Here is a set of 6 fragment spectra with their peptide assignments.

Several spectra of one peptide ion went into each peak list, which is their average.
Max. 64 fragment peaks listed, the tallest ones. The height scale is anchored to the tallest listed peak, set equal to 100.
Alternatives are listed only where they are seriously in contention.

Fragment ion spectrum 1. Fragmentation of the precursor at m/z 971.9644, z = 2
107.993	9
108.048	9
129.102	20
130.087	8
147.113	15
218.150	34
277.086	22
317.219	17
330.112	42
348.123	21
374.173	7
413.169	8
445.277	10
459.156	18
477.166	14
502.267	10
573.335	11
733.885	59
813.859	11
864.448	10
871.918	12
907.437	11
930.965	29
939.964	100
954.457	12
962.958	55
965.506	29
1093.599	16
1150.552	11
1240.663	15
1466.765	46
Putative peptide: EAM(ox)EPEFKTYQQQVAK
Reliability: 0.99
Other contenders: none found
Molecular formula: C85H131N21O29S | Theoretical neutral mass: 1941.9142 Da | Bond coverage: 12 of 15
Peak annotations: y(1)+ at 147.113, y(2)+ at 218.150, y(3)+ at 317.219, y(4)+ at 445.277, y(5)+ at 573.335, y(8)+ at 965.506, y(9)+ at 1093.599, y(10)+ at 1240.663, y(12)+ at 1466.765, y(12)++ at 733.885, y(14)++ at 871.918, y(15)++ at 907.437, b(3)+ at 348.123, b(4)+ at 477.166, b(13)++ at 813.859, y(1)-H2O+ at 129.102, y(1)-NH3+ at 130.087, b(3)-H2O+ at 330.112, b(4)-CH4SO+ at 413.169, b(4)-H2O+ at 459.156, parent-CH4SO++ at 939.964, parent-H2O++ at 962.958, M(ox)E internal at 277.086, PEF internal at 374.173, PEFK internal at 502.267

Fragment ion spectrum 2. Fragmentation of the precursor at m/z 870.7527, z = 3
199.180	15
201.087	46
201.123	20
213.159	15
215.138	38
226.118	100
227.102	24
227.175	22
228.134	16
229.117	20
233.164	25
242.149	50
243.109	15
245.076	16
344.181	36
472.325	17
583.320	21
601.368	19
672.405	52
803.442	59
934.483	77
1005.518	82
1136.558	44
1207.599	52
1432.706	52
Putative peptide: EAIVDEMFATAPQAMAMMAELAIR
Reliability: 0.90
Other contenders: none found
Molecular formula: C112H184N28O35S4 | Theoretical neutral mass: 2609.2362 Da | Bond coverage: 10 of 23
Peak annotations: y(4)+ at 472.325, y(5)+ at 601.368, y(6)+ at 672.405, y(7)+ at 803.442, y(8)+ at 934.483, y(9)+ at 1005.518, y(10)+ at 1136.558, y(11)+ at 1207.599, y(13)+ at 1432.706, b(2)+ at 201.087, IV internal at 213.159, PQ internal at 226.118, DE internal at 245.076

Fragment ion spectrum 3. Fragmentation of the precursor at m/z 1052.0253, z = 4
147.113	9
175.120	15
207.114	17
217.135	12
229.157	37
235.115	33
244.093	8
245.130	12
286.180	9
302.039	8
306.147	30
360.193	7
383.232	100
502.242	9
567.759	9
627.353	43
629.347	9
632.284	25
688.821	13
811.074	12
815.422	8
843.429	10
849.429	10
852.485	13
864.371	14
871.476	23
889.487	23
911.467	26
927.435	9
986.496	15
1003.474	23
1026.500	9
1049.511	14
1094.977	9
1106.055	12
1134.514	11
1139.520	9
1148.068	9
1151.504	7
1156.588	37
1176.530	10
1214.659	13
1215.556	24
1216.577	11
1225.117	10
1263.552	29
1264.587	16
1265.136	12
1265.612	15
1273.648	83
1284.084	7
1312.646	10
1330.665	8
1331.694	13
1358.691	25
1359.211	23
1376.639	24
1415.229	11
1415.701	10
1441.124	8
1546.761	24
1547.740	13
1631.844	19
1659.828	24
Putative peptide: ERPGVMFADMELIGIPHTIVLGDRNLDNDDIEYKYR
Reliability: 0.90
Other contenders: none found
Molecular formula: C185H290N50O58S2 | Theoretical neutral mass: 4204.0721 Da | Bond coverage: 16 of 35
Peak annotations: y(1)+ at 175.120, y(4)+ at 629.347, y(6)+ at 871.476, y(7)+ at 986.496, y(9)+ at 1215.556, y(17)++ at 1049.511, y(18)++ at 1106.055, y(19)++ at 1156.588, y(20)++ at 1225.117, y(21)++ at 1273.648, y(21)+++ at 849.429, y(23)++ at 1358.691, y(24)++ at 1415.229, b(9)+ at 1003.474, b(9)++ at 502.242, b(10)+ at 1134.514, b(10)++ at 567.759, b(11)+ at 1263.552, b(11)++ at 632.284, b(12)+ at 1376.639, b(12)++ at 688.821, b(14)+ at 1546.761, b(15)+ at 1659.828, y(19)-NH3++ at 1148.068, y(20)-NH3++ at 1216.577, y(21)-NH3++ at 1265.136, a(15)+ at 1631.844, y(23)++ isotope at 1359.211, b(14)+ isotope at 1547.740

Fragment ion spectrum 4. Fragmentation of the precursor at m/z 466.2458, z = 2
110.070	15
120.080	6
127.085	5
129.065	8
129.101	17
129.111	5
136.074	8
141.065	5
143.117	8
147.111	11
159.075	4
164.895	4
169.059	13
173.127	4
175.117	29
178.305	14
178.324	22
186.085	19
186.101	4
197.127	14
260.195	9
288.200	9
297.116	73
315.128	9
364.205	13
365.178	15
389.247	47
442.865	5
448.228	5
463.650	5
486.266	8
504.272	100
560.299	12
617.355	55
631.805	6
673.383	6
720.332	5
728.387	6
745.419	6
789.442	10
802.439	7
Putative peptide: EGQIDTLR
Reliability: 0.99
Other contenders: none found
Molecular formula: C38H66N12O15 | Theoretical neutral mass: 930.4771 Da | Bond coverage: 7 of 7
Peak annotations: y(1)+ at 175.117, y(2)+ at 288.200, y(3)+ at 389.247, y(4)+ at 504.272, y(5)+ at 617.355, y(6)+ at 745.419, y(7)+ at 802.439, b(3)+ at 315.128, y(4)-H2O+ at 486.266, y(6)-NH3+ at 728.387, y(6)-H2O++ at 364.205, b(2)-H2O+ at 169.059, b(3)-H2O+ at 297.116, a(2)+ at 159.075, GQ internal at 186.085, R immonium at 129.111

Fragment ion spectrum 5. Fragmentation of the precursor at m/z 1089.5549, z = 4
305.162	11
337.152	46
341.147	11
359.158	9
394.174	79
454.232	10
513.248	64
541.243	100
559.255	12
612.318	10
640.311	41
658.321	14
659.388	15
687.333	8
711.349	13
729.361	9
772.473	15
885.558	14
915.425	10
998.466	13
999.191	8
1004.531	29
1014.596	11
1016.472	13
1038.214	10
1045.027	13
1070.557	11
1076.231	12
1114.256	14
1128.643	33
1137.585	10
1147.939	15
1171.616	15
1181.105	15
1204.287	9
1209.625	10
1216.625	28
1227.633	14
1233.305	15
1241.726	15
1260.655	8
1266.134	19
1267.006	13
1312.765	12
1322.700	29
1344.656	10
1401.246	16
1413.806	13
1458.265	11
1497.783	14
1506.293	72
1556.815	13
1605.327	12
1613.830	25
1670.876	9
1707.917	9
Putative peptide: EPQGFVADATINTPNGVLVASGKHEDMYTAINELINKLER
Reliability: 0.99
Other contenders: none found
Molecular formula: C190H304N52O63S | Theoretical neutral mass: 4354.1904 Da | Bond coverage: 22 of 39
Peak annotations: y(5)+ at 659.388, y(6)+ at 772.473, y(7)+ at 885.558, y(8)+ at 1014.596, y(9)+ at 1128.643, y(10)+ at 1241.726, y(11)+ at 1312.765, y(12)+ at 1413.806, y(14)+ at 1707.917, y(17)++ at 1045.027, y(19)++ at 1137.585, y(20)++ at 1181.105, y(21)++ at 1216.625, y(23)++ at 1322.700, y(27)++ at 1506.293, y(27)+++ at 1004.531, y(28)++ at 1556.815, y(28)+++ at 1038.214, y(29)++ at 1613.830, y(29)+++ at 1076.231, y(33)+++ at 1209.625, y(34)+++ at 1233.305, b(5)+ at 559.255, b(6)+ at 658.321, b(7)+ at 729.361, b(9)+ at 915.425, b(10)+ at 1016.472, b(13)+ at 1344.656, y(27)-NH3++ at 1497.783, b(3)-H2O+ at 337.152, b(4)-H2O+ at 394.174, b(5)-H2O+ at 541.243, b(6)-H2O+ at 640.311, b(7)-H2O+ at 711.349, b(10)-H2O+ at 998.466, ADAT internal at 359.158

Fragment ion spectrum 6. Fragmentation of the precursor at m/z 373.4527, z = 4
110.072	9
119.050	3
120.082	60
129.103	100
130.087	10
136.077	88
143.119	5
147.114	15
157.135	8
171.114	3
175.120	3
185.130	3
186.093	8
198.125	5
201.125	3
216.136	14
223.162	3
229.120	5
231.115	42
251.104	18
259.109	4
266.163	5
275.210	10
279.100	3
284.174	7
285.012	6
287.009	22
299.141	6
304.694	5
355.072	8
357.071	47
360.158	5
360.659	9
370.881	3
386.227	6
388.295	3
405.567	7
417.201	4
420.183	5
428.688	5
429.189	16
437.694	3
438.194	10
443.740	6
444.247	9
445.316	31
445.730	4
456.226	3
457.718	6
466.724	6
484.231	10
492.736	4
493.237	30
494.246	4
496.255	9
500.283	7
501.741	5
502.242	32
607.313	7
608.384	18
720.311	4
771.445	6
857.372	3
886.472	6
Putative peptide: EFSKLDYYGLKK
Reliability: 0.99
Other contenders: none found
Molecular formula: C71H107N15O20 | Theoretical neutral mass: 1489.7817 Da | Bond coverage: 9 of 11
Peak annotations: y(1)+ at 147.114, y(2)+ at 275.210, y(3)+ at 388.295, y(4)+ at 445.316, y(4)++ at 223.162, y(5)+ at 608.384, y(5)++ at 304.694, y(6)+ at 771.445, y(6)++ at 386.227, y(7)+ at 886.472, y(7)++ at 443.740, y(8)++ at 500.283, y(10)+++ at 405.567, y(1)-H2O+ at 129.103, y(1)-NH3+ at 130.087, b(2)-H2O+ at 259.109, SKLD internal at 444.247, F immonium at 120.082, Y immonium at 136.077

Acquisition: Sample source (organism): Escherichia coli. Acquired with HCD fragmentation.